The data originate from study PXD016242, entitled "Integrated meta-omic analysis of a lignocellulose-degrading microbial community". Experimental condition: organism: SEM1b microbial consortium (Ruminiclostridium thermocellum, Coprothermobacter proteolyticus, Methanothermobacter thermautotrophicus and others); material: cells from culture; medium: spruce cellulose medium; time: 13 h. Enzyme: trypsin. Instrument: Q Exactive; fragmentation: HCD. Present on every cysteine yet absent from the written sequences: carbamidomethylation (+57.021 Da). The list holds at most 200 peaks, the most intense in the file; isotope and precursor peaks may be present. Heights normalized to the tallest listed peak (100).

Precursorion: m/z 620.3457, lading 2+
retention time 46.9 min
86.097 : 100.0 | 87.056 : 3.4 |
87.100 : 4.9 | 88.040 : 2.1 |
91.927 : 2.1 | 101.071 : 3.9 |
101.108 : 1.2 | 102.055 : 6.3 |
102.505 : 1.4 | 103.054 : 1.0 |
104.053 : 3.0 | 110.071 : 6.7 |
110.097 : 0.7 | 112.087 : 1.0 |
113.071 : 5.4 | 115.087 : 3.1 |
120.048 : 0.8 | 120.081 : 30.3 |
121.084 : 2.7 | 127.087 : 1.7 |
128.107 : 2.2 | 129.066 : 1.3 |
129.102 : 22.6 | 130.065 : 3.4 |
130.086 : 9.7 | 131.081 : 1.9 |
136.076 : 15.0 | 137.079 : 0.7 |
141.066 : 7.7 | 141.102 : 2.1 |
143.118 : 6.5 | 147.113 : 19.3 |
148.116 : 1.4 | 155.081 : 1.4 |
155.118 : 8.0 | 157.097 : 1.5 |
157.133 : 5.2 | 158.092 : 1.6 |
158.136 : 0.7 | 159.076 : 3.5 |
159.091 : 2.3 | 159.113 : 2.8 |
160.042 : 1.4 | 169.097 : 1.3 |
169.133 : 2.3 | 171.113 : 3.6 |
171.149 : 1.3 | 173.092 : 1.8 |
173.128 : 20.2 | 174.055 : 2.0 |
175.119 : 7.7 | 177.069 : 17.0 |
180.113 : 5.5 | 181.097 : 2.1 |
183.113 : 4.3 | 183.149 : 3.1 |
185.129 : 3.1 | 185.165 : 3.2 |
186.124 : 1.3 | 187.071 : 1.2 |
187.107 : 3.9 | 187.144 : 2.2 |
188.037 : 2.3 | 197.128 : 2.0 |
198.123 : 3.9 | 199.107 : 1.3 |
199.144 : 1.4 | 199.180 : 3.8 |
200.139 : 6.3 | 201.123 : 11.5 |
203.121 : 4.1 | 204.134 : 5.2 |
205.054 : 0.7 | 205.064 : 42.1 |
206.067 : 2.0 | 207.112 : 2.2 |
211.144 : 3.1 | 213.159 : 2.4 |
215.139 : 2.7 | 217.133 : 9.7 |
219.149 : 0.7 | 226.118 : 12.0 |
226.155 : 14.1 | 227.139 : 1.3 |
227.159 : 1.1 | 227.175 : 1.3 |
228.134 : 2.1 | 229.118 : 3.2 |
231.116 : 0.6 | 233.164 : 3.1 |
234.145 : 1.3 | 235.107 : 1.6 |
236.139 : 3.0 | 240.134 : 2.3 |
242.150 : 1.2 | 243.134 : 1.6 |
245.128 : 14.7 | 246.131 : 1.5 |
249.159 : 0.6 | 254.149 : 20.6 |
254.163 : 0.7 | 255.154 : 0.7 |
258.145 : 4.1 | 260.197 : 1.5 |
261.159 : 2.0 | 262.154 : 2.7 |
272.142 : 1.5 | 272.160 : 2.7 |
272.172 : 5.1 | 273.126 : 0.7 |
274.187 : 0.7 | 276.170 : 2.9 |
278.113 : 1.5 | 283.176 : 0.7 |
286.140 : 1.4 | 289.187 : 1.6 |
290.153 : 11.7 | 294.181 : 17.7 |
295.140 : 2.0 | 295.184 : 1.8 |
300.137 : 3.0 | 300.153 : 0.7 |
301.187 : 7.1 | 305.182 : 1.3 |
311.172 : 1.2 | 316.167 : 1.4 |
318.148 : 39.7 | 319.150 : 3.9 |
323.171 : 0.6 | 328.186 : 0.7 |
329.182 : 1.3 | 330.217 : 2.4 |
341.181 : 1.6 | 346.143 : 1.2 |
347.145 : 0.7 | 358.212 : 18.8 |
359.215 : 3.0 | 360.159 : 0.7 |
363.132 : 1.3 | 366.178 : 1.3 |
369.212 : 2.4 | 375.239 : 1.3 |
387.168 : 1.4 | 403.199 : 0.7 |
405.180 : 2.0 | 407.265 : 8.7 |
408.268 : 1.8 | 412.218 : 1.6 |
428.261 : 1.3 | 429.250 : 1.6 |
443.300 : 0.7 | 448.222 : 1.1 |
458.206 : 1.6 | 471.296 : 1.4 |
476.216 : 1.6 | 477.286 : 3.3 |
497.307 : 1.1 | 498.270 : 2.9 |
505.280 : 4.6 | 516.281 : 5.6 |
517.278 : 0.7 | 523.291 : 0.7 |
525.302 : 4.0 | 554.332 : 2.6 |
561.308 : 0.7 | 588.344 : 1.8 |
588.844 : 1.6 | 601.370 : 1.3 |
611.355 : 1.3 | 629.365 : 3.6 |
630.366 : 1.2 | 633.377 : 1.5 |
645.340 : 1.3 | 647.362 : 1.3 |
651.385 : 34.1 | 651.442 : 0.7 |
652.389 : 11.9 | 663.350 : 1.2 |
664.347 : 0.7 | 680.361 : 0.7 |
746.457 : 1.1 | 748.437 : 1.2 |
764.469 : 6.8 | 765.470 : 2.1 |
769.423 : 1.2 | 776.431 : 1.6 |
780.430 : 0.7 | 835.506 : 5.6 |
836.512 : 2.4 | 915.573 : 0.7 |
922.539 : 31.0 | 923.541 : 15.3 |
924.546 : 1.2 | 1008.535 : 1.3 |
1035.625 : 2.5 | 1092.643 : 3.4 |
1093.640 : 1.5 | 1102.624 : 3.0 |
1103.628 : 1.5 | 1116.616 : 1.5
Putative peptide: M[Oxidation]GISALPFLFK
ID confidence: 0.99
Modifications: oxidation on M1
Chemical formula: C60H94N12O14S
Matched intensity: 69%
Backbone bonds with an ion: 10 of 10
From protein: TRAP dicarboxylate transporter, DctP subunit (TEPIRE1_2109, F4LQT4)
Residues: 125-135
Taxon: Tepidanaerobacter acetatoxydans
Neutral mass: 1238.677 Da
Fragment annotation: {"86.097": "immonium L/I", "87.100": "immonium L/I 13C", "101.108": "immonium K", "104.053": "immonium M", "120.048": "a(1)", "120.081": "immonium F", "121.084": "immonium F 13C", "129.102": "y(1)-H2O", "130.086": "y(1)-NH3", "131.081": "int(SA-CO)", "141.066": "b(2)-CH4SO", "143.118": "int(GI-CO)", "147.113": "y(1)", "148.116": "y(1) 13C", "157.133": "int(AL-CO)", "158.136": "int(AL-CO) 13C", "159.076": "int(SA)", "171.113": "int(GI)", "173.128": "int(IS-CO)", "177.069": "a(2)", "183.113": "int(IS-H2O)", "183.149": "int(LP-CO)", "185.129": "int(AL)", "201.123": "int(IS)", "205.064": "b(2)", "206.067": "b(2) 13C", "211.144": "int(LP)", "217.133": "int(PF-CO)", "233.164": "int(FL-CO)", "240.134": "int(GIS-H2O)", "245.128": "int(PF)", "246.131": "int(PF) 13C", "254.149": "b(3)-CH4SO", "255.154": "b(3)-CH4SO 13C", "258.145": "int(GIS)", "261.159": "int(FL)", "272.160": "int(ISA)", "276.170": "y(2)-H2O", "290.153": "a(3)", "294.181": "y(2)", "295.184": "y(2) 13C", "300.137": "b(3)-H2O", "318.148": "b(3)", "319.150": "b(3) 13C", "329.182": "int(GISA)", "341.181": "b(4)-CH4SO", "358.212": "int(LPF)", "359.215": "int(LPF) 13C", "369.212": "int(SALP)", "387.168": "b(4)-H2O", "405.180": "b(4)", "407.265": "y(3)", "408.268": "y(3) 13C", "412.218": "b(5)-CH4SO", "429.250": "int(ALPF)", "448.222": "a(5)", "458.206": "b(5)-H2O", "471.296": "int(LPFL)", "476.216": "b(5)", "505.280": "int(PFLF)", "525.302": "b(6)-CH4SO", "554.332": "y(4)", "588.344": "parent-CH4SO 2+", "588.844": "parent-CH4SO 2+ 13C", "651.385": "y(5)", "652.389": "y(5) 13C", "764.469": "y(6)", "765.470": "y(6) 13C", "769.423": "b(8)-CH4SO", "835.506": "y(7)", "836.512": "y(7) 13C", "922.539": "y(8)", "923.541": "y(8) 13C", "924.546": "y(8) 13C2", "1035.625": "y(9)", "1092.643": "y(10)", "1093.640": "y(10) 13C"}